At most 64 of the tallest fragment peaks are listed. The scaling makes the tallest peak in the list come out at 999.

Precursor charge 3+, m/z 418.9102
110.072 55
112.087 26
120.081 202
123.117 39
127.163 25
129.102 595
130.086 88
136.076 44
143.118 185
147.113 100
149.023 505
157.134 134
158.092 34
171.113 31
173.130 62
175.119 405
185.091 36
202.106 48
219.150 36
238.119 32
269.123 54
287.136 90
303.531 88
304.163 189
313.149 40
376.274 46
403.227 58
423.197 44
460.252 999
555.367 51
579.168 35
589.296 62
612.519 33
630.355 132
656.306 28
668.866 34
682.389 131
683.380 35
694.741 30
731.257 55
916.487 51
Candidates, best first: {"LKPSAGAGIGVER": "98%"}
Molecular formula: C54H95N17O17
Error: -0.3 ppm
Matched intensity: 49%
Cleavages seen: 7 of 12
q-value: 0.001
Source protein: Asparagine synthetase (PFDSM3638_09825, A0A5C0XQN1)
Position in protein: 255-267
Peak identities: 112.087: imm(R-NH3); 143.118: internal GI-CO; 158.092: y1-NH3; 171.113: internal GI; 175.119: y1; 185.091: internal PS; 287.136: y2-NH3; 304.163: y2; 313.149: internal PSAG; 403.227: y3; 460.252: y4; 630.355: y6; 682.389: b8; 683.380: y7-H2O; 916.487: y10

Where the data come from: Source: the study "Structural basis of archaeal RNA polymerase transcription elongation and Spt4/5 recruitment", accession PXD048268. Sample source (organism): Pyrococcus furiosus. Cleavage enzyme: trypsin. Which instrument? Q Exactive HF.